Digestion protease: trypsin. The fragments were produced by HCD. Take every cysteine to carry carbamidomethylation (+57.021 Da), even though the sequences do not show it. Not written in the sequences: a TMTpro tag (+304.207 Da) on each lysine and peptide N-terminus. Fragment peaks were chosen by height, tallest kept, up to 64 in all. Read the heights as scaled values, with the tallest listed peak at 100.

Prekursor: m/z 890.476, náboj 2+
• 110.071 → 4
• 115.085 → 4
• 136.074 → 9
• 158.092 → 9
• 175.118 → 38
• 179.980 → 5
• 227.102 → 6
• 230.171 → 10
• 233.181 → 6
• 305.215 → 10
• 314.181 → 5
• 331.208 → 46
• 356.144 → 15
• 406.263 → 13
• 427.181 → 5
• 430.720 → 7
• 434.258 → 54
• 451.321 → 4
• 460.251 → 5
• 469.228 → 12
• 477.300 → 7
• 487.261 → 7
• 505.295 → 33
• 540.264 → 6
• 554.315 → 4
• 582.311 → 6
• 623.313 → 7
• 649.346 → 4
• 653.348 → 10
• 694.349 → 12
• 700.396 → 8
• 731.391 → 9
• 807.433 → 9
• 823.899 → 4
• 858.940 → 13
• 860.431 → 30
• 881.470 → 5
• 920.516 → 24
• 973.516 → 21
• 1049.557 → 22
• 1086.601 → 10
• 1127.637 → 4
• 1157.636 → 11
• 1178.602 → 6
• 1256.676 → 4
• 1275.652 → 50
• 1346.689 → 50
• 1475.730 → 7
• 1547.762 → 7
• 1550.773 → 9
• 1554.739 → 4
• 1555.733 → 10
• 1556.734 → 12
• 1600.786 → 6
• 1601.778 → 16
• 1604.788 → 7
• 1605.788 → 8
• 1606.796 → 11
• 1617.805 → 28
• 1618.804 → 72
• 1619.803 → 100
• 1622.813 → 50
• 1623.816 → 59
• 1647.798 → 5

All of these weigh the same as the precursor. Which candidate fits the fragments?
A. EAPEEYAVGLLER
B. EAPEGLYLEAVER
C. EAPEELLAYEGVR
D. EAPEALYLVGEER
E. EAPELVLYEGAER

Option C: EAPEELLAYEGVR.

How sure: secure, 99%
Annotation: 175.118 -> y1; 331.208 -> y3; 460.251 -> y4; 623.313 -> y5; 694.349 -> y6; 807.433 -> y7; 920.516 -> y8; 1049.557 -> y9; 1178.602 -> y10; 1275.652 -> y11; 1346.689 -> y12; 434.258 -> b1; 505.295 -> b2; 731.391 -> b4; 860.431 -> b5; 973.516 -> b6; 1086.601 -> b7; 1157.636 -> b8; 158.092 -> y1-NH3; 314.181 -> y3-NH3; 406.263 -> a1; 477.300 -> a2; 881.470 -> p-H2O(2+); 227.102 -> int. PE; 356.144 -> int. PEE; 427.181 -> int. APEE; 469.228 -> int. PEEL; 582.311 -> int. PEELL; 653.348 -> int. PEELLA; 136.074 -> imm. Y; 305.215 -> tag ion